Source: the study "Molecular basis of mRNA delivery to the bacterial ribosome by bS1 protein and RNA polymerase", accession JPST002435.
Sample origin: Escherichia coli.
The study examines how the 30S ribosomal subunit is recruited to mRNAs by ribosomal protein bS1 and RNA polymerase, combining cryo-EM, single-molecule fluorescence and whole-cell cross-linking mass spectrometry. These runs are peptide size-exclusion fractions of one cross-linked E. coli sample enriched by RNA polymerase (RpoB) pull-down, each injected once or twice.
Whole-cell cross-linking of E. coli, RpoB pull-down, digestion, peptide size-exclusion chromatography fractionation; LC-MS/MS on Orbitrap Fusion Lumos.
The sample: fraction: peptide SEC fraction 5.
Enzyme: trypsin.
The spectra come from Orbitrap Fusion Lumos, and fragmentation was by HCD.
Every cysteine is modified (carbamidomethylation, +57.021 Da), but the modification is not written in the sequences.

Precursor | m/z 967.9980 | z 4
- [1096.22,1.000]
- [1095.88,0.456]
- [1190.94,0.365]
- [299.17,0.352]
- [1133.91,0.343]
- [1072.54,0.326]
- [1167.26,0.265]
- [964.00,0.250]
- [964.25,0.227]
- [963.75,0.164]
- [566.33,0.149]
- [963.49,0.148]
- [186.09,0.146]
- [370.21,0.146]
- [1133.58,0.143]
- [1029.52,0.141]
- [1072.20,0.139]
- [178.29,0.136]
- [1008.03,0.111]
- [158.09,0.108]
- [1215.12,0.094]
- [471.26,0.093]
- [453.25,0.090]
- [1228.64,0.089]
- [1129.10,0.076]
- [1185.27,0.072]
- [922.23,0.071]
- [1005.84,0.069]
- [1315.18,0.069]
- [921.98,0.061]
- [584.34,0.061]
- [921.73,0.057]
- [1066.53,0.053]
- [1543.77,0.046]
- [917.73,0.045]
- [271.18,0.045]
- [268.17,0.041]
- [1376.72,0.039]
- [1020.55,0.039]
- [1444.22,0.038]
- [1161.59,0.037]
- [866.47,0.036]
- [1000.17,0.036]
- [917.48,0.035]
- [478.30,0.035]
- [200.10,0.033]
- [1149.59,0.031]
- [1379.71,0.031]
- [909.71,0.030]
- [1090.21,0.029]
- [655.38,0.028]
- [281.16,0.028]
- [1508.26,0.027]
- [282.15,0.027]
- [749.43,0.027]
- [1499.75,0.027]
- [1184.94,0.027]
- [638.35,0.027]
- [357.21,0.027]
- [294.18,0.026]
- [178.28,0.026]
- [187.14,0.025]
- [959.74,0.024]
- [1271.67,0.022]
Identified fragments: none
Likeliest peptide: unknown